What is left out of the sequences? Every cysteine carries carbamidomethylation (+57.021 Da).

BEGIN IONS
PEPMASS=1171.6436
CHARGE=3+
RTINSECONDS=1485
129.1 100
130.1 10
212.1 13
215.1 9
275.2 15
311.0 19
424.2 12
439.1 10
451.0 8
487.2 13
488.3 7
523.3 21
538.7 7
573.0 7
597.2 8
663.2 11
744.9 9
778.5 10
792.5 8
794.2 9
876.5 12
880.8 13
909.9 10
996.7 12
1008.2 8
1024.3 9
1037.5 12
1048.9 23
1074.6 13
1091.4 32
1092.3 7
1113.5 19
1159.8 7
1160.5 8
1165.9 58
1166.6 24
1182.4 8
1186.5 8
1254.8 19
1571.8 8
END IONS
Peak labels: 275.2 [y2 +KK], 487.2 [y4 +PD], 792.5 [y14(2+)], 909.9 [y16(2+) +PH], 1024.3 [y18(2+) +TK], 1571.8 [y28(2+)], 1091.4 [y29(3+) +K], 794.2 [b7], 129.1 [y1-H2O], 597.2 [y5-H2O], 663.2 [b6-H2O], 876.5 [b8-NH3], 215.1 [a2], 1165.9 [precursor-H2O(3+)]
Interpretation: ELKPNVLVIPEAYTKPHPSAPNLFIEQPDKK 0.90
Elemental formula: C163H258N40O46; Calculated monoisotopic mass: 3511.9079 Da; Error: +0.3 ppm; Bonds covered: 8 of 30; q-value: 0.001; Source protein: Integrator complex subunit 9 (IntS9, Q95TS5); Precursor neutral mass: 3511.909 Da

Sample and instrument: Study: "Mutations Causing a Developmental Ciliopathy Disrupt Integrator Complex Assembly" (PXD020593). Species listed for the study: Drosophila melanogaster and Homo sapiens. Cleaved with trypsin. The spectra were recorded on Orbitrap Fusion. Fragments were measured at unit resolution, so match them within 0.5 m/z.